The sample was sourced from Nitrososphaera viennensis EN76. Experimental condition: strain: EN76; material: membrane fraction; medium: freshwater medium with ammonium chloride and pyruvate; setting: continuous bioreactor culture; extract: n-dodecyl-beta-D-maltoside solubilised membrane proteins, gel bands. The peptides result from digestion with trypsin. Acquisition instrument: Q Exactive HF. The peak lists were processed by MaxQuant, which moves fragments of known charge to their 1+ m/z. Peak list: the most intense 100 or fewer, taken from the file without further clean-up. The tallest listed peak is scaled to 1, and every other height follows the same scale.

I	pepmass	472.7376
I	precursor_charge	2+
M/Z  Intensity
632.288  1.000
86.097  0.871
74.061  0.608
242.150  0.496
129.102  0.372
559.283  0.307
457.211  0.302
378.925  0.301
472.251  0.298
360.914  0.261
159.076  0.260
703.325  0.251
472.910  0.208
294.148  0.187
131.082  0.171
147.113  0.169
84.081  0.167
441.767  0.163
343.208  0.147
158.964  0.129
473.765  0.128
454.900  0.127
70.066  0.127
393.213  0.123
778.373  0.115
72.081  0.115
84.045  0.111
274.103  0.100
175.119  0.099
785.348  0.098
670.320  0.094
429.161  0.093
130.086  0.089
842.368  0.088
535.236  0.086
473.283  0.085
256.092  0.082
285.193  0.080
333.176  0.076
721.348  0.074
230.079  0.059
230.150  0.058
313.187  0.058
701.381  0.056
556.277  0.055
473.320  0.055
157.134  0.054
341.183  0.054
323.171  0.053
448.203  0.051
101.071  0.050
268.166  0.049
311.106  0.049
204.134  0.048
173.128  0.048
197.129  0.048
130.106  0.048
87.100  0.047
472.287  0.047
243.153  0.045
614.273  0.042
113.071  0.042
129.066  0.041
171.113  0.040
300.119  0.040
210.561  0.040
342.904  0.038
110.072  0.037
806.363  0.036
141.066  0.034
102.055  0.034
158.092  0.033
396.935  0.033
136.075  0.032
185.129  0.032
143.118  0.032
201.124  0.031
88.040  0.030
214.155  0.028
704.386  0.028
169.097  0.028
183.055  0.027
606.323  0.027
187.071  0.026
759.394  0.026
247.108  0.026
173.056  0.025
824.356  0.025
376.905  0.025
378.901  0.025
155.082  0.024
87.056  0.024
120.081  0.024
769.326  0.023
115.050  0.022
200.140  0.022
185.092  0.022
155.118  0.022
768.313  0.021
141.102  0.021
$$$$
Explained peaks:
ion	m/z
y(1)	147.113
y(2)	204.134
y(3)	333.176
y(4)	448.203
y(5)	535.236
y(6)	632.288
y(7)	703.325
b(2)	129.066
b(3)	242.150
b(4)	313.187
y(1)-H2O	129.102
y(1)-NH3	130.086
y(6)-H2O	614.273
a(2)	101.071
a(3)	214.155
a(4)	285.193
int(PSD)	300.119
int(PSDE)	429.161
immonium P	70.066
immonium E-H2O	84.045
immonium K-NH3	84.081
immonium L/I	86.097
immonium D	88.040
immonium E	102.055
immonium L/I iso1	87.100
y(1)-H2O iso1	130.106
b(3) iso1	243.153
Likeliest peptide: AGLAPSDEGK 99%
Molecular formula: C39H65N11O16 | Mass error: -0.5 ppm | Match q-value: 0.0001 | Protein's organism: Nitrososphaera viennensis | Measured neutral mass: 943.461 Da